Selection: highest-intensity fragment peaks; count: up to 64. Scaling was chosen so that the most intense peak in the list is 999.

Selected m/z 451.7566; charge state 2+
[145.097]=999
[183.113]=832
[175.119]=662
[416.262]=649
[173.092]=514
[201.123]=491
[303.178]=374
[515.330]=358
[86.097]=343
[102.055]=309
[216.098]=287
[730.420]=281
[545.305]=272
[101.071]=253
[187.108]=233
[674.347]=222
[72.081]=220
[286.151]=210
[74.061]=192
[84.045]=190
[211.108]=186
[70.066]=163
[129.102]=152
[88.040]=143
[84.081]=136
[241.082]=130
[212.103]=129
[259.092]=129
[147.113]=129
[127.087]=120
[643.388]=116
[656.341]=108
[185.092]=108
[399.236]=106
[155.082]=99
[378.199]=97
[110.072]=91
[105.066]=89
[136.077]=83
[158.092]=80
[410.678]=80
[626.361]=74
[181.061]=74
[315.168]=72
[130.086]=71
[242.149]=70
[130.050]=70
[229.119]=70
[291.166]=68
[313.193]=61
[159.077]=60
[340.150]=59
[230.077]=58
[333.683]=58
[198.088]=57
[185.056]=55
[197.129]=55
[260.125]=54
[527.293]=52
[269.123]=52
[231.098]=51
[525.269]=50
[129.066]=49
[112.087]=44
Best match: TASQVLQR
Confidence: confident
Molecular formula: C37H67N13O13
Cleavages seen: 6 of 7
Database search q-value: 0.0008
Termini: one end was not made by the enzyme
Annotated peaks: {"immonium V": 72.08, "a1": 74.06, "immonium Q-17": 84.05, "immonium L/I": 86.10, "immonium Q": 101.07, "immonium R-17": 112.09, "a2": 145.10, "b2-18": 155.08, "y1-17": 158.09, "int. AS": 159.08, "b2": 173.09, "y1": 175.12, "int. SQ-18": 198.09, "int. SQ": 216.10, "int. LQ": 242.15, "b3": 260.13, "y2-17": 286.15, "y2": 303.18, "int. SQV": 315.17, "y3-17": 399.24, "y3": 416.26, "y4": 515.33, "y5-17": 626.36, "y5": 643.39, "y6": 730.42}

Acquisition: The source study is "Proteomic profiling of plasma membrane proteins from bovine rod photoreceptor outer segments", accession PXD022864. The study covers Bos taurus and Mus musculus. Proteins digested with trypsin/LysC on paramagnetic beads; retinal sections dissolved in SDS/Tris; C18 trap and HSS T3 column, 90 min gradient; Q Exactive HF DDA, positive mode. The sample: material: retina serial section; section number: 2. The proteins were cleaved with trypsin. Which instrument and fragmentation? Q Exactive HF and HCD.